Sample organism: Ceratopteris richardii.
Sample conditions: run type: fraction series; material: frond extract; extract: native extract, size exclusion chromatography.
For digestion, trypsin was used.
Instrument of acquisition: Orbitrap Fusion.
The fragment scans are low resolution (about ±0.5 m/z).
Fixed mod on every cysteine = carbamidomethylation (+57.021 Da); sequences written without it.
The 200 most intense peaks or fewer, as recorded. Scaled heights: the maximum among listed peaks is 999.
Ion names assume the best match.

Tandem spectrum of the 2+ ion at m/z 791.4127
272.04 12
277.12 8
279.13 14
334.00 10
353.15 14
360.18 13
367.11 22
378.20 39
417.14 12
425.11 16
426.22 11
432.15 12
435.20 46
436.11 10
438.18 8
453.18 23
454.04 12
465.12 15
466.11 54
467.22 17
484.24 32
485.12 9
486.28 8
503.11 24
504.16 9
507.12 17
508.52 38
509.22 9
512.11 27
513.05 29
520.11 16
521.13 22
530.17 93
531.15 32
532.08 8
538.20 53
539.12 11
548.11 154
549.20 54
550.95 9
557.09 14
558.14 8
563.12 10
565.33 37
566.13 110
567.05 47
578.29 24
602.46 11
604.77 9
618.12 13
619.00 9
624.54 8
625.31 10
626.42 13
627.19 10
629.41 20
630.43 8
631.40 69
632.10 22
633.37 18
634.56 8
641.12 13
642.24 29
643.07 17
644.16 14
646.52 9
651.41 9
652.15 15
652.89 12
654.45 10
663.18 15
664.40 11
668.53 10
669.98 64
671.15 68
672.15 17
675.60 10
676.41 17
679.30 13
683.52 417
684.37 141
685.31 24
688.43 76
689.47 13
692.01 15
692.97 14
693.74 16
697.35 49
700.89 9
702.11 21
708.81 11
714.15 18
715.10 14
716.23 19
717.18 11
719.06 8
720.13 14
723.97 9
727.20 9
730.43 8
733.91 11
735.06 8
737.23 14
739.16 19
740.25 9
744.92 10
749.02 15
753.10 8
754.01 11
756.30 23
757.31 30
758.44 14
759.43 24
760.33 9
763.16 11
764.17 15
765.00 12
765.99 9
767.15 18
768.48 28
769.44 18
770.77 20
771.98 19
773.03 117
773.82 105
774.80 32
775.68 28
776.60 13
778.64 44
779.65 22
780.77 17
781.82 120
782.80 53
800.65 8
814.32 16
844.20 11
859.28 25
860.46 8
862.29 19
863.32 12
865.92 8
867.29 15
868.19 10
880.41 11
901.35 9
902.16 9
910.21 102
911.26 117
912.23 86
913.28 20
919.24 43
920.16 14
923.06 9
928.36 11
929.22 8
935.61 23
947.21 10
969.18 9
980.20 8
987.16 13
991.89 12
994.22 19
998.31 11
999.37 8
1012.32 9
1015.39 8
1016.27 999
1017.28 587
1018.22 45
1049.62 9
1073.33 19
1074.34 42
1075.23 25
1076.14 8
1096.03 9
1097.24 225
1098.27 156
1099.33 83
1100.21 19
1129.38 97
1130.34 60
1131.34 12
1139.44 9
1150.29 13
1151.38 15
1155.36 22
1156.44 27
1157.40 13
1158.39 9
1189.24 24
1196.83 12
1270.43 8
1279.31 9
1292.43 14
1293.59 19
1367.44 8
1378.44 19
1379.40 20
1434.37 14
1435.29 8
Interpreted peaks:
919.24  y9
1016.27  y10
1129.38  y11
565.33  y11²⁺
697.35  y13²⁺
453.18  b4
566.13  b5
548.11  b5-H2O
702.11  b7-H2O
538.20  a5
549.20  b5-H2O isotope
567.05  b5 isotope
920.16  y9 isotope
1017.28  y10 isotope
1130.34  y11 isotope
Proposed peptide: TSTYLPGPYGIEVGK [0.98]
Elemental formula: C73H112N16O23
Theoretical neutral mass: 1580.8086 Da
Bond coverage: 4 of 14
Protein match: Uncharacterized protein (KP509_23G063800, A0A8T2S0L3)
Protein's organism: Ceratopteris richardii
Neutral mass: 1580.811 Da